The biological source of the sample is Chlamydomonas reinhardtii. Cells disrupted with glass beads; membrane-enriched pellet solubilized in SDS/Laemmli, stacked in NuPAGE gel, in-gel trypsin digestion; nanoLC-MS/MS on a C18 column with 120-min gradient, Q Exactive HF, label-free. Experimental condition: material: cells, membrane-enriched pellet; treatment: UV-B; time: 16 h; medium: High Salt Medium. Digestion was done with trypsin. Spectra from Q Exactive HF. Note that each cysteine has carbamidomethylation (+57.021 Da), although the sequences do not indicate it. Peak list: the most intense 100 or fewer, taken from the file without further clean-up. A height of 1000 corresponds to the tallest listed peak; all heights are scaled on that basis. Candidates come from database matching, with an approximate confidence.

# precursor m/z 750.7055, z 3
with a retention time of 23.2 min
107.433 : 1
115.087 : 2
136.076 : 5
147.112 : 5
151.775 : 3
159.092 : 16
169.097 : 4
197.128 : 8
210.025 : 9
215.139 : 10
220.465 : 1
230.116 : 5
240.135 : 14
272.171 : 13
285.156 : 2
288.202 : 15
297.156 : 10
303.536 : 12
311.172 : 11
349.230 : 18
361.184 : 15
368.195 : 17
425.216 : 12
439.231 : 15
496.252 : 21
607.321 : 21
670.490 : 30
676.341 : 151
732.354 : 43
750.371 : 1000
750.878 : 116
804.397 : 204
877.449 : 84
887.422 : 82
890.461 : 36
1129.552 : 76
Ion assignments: 676.341 y8, 804.397 y10, 297.156 b4, 368.195 b5, 425.216 b6, 496.252 b7, 877.449 b12, 169.097 int AP, 230.116 int AAS, 240.135 int APA, 285.156 int AAAA, 311.172 int APAA, 159.092 imm. W
Putative peptide: AGAPAGAPAAAAPAASGWGAGGASAASR, 90%
Mass error: +0.4 ppm
Cleavages seen: 7 of 27
Order not fixed by the main ion series: A1-P4, P8-A12, P13-W18, G19-A20, G21-R28